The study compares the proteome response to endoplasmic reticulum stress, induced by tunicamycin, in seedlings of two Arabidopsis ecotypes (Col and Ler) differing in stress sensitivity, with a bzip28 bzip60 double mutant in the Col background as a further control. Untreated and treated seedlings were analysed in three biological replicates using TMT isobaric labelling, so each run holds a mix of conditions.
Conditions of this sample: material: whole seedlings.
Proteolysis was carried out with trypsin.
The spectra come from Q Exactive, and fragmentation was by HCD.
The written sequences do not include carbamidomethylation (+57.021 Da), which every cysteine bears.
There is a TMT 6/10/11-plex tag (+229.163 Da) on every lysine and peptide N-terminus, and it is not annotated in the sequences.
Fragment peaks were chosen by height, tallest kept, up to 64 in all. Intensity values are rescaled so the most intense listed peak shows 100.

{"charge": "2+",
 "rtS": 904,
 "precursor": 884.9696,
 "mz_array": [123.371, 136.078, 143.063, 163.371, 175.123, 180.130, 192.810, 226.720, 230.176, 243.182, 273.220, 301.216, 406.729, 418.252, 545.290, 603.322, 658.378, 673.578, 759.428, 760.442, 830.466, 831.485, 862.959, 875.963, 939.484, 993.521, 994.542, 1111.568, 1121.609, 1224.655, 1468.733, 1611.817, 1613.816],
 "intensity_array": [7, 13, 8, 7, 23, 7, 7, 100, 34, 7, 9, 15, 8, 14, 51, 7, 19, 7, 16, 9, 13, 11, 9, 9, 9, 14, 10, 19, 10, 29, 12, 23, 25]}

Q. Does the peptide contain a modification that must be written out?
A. Modifications to report: none.

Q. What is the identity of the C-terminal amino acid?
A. R, arginine.

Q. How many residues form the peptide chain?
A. The peptide has 14 residues.

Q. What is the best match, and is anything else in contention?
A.
1. AEDITAYQTESGVR - very high, 99%

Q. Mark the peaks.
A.
545.290: b3
230.176: cleaved tag
1224.655: y11
175.123: y1
658.378: b4
1111.568: y10
759.428: b5
301.216: b1
418.252: y4
830.466: b6
136.078: imm Y
1468.733: y13
1121.609: b8
875.963: precursor-H2O²⁺
760.442: b5 M+1
273.220: a1
939.484: y8

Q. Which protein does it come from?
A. RIC1 C-terminal alpha solenoid region domain-containing protein (C24_LOCUS16402, A0A5S9XMS9), residues 1516 to 1529; the same sequence is also encoded elsewhere (other genes: 2).